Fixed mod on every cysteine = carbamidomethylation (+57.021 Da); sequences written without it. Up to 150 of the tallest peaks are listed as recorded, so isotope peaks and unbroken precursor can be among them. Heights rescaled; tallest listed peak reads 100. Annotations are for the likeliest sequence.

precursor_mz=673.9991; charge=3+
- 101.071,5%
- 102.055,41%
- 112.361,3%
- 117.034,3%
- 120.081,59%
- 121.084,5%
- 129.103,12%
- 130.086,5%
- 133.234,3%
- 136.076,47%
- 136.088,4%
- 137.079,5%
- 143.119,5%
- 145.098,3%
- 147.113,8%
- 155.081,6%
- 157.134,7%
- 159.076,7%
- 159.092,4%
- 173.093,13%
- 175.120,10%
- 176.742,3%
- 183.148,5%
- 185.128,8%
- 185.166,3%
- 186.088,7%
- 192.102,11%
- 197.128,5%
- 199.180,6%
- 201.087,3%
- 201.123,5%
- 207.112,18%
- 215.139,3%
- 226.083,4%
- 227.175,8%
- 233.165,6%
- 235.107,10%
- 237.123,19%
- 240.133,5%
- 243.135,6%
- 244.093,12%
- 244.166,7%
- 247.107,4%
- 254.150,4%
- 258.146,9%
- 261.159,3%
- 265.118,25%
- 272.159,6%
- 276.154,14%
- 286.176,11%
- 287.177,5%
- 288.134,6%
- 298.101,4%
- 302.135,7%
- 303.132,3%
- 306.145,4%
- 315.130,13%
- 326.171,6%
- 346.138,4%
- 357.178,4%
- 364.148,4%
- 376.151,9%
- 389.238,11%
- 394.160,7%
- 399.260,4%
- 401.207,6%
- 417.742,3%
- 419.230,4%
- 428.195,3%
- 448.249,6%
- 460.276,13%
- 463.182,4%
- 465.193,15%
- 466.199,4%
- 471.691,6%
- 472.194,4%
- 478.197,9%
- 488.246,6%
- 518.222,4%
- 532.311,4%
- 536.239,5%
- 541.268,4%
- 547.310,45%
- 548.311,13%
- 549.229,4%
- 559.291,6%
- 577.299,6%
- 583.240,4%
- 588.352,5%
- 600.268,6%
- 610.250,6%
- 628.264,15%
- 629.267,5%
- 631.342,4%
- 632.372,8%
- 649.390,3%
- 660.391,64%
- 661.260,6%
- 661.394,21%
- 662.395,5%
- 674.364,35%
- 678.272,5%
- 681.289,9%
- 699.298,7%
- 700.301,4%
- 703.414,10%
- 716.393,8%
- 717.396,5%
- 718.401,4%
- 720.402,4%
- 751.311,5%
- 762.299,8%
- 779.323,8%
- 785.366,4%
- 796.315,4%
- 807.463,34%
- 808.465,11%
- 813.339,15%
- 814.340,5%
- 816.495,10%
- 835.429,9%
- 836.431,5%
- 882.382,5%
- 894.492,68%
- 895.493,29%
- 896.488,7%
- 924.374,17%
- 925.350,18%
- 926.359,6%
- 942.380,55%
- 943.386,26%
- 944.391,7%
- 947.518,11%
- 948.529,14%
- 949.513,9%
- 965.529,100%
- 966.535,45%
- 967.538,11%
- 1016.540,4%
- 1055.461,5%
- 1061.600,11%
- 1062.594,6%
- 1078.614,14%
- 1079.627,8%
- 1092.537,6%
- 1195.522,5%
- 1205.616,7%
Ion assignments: 102.06 -> E immonium, 120.08 -> F immonium, 121.08 -> F immonium iso1, 129.10 -> y1-H2O, 130.09 -> y1-NH3, 136.08 -> Y immonium, 137.08 -> Y immonium iso1, 147.11 -> y1, 157.13 -> internal-IA-CO, 159.08 -> internal-AS, 173.09 -> internal-EA-CO, 185.13 -> internal-IA, 186.09 -> internal-AN, 201.09 -> internal-EA, 201.12 -> internal-IS, 207.11 -> internal-AY-CO, 215.14 -> internal-EI-CO, 226.08 -> internal-NE-H2O, 233.17 -> internal-FI-CO, 235.11 -> internal-AY, 237.12 -> a2, 243.14 -> internal-EI, 244.09 -> internal-NE, 247.11 -> b2-H2O, 254.15 -> internal-IAS-H2O, 258.15 -> y2-H2O, 261.16 -> internal-FI, 265.12 -> b2, 272.16 -> internal-IAS, 276.15 -> y2, 302.14 -> internal-TEA, 306.15 -> internal-AYA, 315.13 -> internal-ANE, 346.14 -> internal-EAY-H2O, 357.18 -> internal-NEI, 364.15 -> internal-EAY, 376.15 -> b3-H2O, 389.24 -> y3, 394.16 -> b3, 419.23 -> internal-IASF, 460.28 -> y4, 465.19 -> b4, 466.20 -> b4 iso1, 547.31 -> y5, 548.31 -> y5 iso1, 600.27 -> a5, 610.25 -> b5-H2O, 628.26 -> b5, 629.27 -> b5 iso1, 660.39 -> y6, 661.39 -> y6 iso1, 662.40 -> y6 iso2, 681.29 -> b6-H2O, 699.30 -> b6, 700.30 -> b6 iso1, 796.32 -> b7-NH3, 807.46 -> y7, 808.47 -> y7 iso1, 813.34 -> b7, 814.34 -> b7 iso1, 894.49 -> y8, 895.49 -> y8 iso1, 924.37 -> b8-H2O, 925.35 -> b8-NH3, 926.36 -> b8-NH3 iso1, 942.38 -> b8, 943.39 -> b8 iso1, 944.39 -> b8 iso2, 947.52 -> y9-H2O, 965.53 -> y9, 966.54 -> y9 iso1, 967.54 -> y9 iso2, 1055.46 -> b9, 1078.61 -> y10, 1079.63 -> y10 iso1, 1195.52 -> b11-H2O
Top candidate: YTEAYANEIASFISAIEK (confidence 0.99)
Molecular formula: C92H138N20O31
Monoisotopic mass: 2018.9837 Da
Precursor error: -4.1 ppm
Bonds covered: 16 of 17
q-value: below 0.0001

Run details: Proteins were digested with trypsin. The measurements used Orbitrap Exploris 480 as the mass spectrometer and HCD for fragmentation.